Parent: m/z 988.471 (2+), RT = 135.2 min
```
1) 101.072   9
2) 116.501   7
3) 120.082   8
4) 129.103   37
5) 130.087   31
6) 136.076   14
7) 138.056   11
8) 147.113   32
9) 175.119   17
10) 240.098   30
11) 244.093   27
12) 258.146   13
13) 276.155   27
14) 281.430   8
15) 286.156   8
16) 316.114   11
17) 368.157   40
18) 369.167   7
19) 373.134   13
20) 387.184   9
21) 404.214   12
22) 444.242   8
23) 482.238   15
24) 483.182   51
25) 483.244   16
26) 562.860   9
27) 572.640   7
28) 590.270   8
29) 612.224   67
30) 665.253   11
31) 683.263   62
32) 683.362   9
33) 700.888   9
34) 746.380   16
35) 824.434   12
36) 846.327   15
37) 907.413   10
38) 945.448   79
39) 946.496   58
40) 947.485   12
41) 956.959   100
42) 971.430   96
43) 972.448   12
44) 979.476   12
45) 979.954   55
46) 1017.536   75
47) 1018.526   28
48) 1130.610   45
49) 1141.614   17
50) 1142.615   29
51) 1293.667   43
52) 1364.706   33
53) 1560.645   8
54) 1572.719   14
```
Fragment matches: 101.072: imm Q | 129.103: y1-H2O+ | 130.087: y1-NH3+ | 136.076: imm Y | 147.113: y1+ | 240.098: b2+ | 244.093: internal QD | 258.146: y2-H2O+ | 276.155: y2+ | 316.114: internal DEA | 368.157: b3+ | 373.134: internal QDE | 387.184: y3-NH3+ | 404.214: y3+ | 483.182: b4+ | 590.270: y5+ | 612.224: b5+ | 665.253: b6-H2O+ | 683.263: b6+ | 746.380: y6+ | 846.327: b7+ | 946.496: y8+ | 979.476: prec-H2O++ | 979.954: prec-NH3++ | 1017.536: y9+ | 1130.610: y10+ | 1293.667: y11+ | 1364.706: y12+ | 1572.719: b14+
Possible sequences:
  [-17.0265]-QQQDEAYLASLRADQEK (prob. 90%)
Elemental formula: C83H130N24O32; Bonds covered: 13 of 16; Protein: FAS-associated factor 2 (FAF2, Q96CS3); Protein's organism: Homo sapiens; Measured neutral mass: 1974.927 Da

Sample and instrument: The specimen is from Homo sapiens. The sample: material: cell line; strain: IGROV1. Proteolysis: trypsin. Fragmented by HCD.